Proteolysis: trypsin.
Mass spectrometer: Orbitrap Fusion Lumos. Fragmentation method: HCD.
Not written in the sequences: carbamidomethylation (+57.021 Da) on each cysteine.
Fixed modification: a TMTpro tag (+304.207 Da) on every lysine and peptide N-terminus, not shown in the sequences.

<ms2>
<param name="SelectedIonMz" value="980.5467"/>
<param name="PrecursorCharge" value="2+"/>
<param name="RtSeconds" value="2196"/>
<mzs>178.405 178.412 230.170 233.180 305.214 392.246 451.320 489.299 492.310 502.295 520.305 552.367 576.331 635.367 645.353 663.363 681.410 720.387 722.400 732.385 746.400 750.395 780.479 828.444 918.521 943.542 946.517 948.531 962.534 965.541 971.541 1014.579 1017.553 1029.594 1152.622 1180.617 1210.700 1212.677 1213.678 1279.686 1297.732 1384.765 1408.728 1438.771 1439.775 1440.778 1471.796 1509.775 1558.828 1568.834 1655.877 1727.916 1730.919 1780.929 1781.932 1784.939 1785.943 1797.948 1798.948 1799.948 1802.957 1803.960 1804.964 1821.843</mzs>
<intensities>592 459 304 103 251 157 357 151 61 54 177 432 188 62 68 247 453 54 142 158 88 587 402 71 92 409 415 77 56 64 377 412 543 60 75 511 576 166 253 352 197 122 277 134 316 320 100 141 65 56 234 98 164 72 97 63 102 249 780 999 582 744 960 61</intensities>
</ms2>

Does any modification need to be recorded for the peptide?
None to report.

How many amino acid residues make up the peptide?
13 amino acid residues.

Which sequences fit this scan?
1. PSSSSPVAYVETK | 0.99

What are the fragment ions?
305.214 [intact tag], 451.320 [y1], 489.299 [b2], 552.367 [y2], 576.331 [b3], 635.367 [a4], 645.353 [b4-18], 663.363 [b4], 681.410 [y3], 722.400 [a5], 732.385 [b5-18], 750.395 [b5], 780.479 [y4], 918.521 [a7], 943.542 [y5], 946.517 [b7], 971.541 [precursor-18^2], 1014.579 [y6], 1017.553 [b8], 1152.622 [a9], 1180.617 [b9], 1210.700 [y8], 1279.686 [b10], 1297.732 [y9], 1384.765 [y10], 1408.728 [b11], 1471.796 [y11], 1509.775 [b12], 1558.828 [y12]

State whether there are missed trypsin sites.
The peptide contains none.